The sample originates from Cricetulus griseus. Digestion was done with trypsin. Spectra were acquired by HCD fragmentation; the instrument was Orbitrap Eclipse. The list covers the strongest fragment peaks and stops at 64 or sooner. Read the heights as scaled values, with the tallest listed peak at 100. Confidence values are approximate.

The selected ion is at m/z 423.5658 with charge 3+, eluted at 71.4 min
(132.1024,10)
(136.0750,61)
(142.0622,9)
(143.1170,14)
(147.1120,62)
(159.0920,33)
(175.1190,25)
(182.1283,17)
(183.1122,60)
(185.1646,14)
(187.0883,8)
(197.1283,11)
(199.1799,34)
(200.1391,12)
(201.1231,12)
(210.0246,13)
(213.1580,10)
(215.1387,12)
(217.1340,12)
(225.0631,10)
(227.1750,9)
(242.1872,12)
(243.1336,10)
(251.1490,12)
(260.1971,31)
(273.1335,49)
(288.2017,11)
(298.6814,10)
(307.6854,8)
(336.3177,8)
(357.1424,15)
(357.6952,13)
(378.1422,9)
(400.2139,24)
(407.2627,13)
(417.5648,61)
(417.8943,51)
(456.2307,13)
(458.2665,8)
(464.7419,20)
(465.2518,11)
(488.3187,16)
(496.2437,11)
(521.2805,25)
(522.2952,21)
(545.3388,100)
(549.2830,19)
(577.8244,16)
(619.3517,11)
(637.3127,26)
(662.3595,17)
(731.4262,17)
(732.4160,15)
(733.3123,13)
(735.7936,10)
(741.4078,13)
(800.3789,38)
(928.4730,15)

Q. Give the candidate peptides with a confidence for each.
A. QVLKYDDFLK [firm]

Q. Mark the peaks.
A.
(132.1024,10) ?
(136.0750,61) Y immonium
(142.0622,9) ?
(143.1170,14) ?
(147.1120,62) y1
(159.0920,33) ?
(175.1190,25) ?
(182.1283,17) ?
(183.1122,60) ?
(185.1646,14) ?
(187.0883,8) ?
(197.1283,11) ?
(199.1799,34) ?
(200.1391,12) a2
(201.1231,12) ?
(210.0246,13) ?
(213.1580,10) ?
(215.1387,12) ?
(217.1340,12) ?
(225.0631,10) ?
(227.1750,9) ?
(242.1872,12) y2-H2O
(243.1336,10) ?
(251.1490,12) ?
(260.1971,31) y2
(273.1335,49) ?
(288.2017,11) ?
(298.6814,10) ?
(307.6854,8) b5-H2O++
(336.3177,8) ?
(357.1424,15) ?
(357.6952,13) ?
(378.1422,9) ?
(400.2139,24) ?
(407.2627,13) y3
(417.5648,61) p-H2O+++
(417.8943,51) p-NH3+++
(456.2307,13) y7-NH3++
(458.2665,8) ?
(464.7419,20) y7++
(465.2518,11) ?
(488.3187,16) ?
(496.2437,11) b8-H2O++
(521.2805,25) y8++
(522.2952,21) y4
(545.3388,100) ?
(549.2830,19) ?
(577.8244,16) ?
(619.3517,11) ?
(637.3127,26) y5
(662.3595,17) ?
(731.4262,17) ?
(732.4160,15) ?
(733.3123,13) ?
(735.7936,10) ?
(741.4078,13) ?
(800.3789,38) y6
(928.4730,15) y7